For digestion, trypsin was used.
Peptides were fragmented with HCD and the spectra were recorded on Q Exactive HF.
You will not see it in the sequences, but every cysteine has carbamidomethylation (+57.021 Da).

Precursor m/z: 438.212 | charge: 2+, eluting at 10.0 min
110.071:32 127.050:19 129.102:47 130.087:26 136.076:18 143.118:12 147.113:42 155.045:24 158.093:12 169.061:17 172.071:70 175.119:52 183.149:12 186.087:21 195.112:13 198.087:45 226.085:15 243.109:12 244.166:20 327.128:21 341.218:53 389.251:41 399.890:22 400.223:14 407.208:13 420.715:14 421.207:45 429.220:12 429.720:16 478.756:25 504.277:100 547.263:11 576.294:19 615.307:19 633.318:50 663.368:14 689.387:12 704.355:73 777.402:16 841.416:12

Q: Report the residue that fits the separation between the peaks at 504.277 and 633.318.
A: Measured gap 129.041 versus residue mass 129.043: a match to glutamate (E).

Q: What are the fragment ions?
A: 175.119 y1; 389.251 y3; 504.277 y4; 633.318 y5; 704.355 y6; 172.071 b2; 243.109 b3; 158.093 y1-NH3; 615.307 y5-H2O; 155.045 b2-NH3; 226.085 b3-NH3; 186.087 int. NA

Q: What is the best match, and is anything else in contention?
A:
1) GNAEDTLR, 99%

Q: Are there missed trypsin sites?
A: No missed sites.